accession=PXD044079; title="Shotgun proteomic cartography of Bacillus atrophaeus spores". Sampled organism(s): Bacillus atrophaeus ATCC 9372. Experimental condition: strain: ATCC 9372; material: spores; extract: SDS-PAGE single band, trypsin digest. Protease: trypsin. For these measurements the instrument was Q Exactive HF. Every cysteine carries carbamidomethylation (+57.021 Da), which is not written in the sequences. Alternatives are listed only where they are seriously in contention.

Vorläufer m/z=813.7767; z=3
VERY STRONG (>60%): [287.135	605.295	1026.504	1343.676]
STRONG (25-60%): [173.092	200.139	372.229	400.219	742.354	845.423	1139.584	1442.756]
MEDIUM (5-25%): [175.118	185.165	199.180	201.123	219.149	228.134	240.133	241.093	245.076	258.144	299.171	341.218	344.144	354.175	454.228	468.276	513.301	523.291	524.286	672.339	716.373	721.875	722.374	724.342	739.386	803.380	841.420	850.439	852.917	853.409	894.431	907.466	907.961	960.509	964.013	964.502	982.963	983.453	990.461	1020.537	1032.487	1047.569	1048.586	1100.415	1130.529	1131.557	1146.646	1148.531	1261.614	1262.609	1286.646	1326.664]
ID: TANILLNGSLVGFIGQVHPTMEK, near certain
Theoretical neutral mass: 2438.2992 Da
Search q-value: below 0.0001
From protein: Phenylalanine--tRNA ligase beta subunit (pheT, A0ABM5LZQ7)
Residues: 657-679
Taxon: Bacillus atrophaeus
Observed mass: 2438.308 Da
Stretches of unproven order: T1-A2, G8-L10, G15-Q16, P19-K23
Marked peaks: 1343.676 (y12+) | 1026.504 (y9+) | 605.295 (y5+) | 287.135 (b3+) | 400.219 (b4+) | 1442.756 (y13+) | 1139.584 (y10+) | 200.139 (NI-CO internal) | 742.354 (y6+) | 173.092 (b2+) | 228.134 (NI internal) | 1286.646 (y11+) | 1020.537 (y19++) | 513.301 (b5+) | 841.420 (y7+) | 907.961 (y17++ 13C) | 341.218 (NIL internal) | 258.144 (y2-H2O+) | 724.342 (y6-H2O+) | 672.339 (y12++) | 964.013 (y18++) | 850.439 (y16++) | 201.123 (SL internal) | 907.466 (y17++) | 722.374 (y13++ 13C) | 721.875 (y13++) | 299.171 (ANI internal)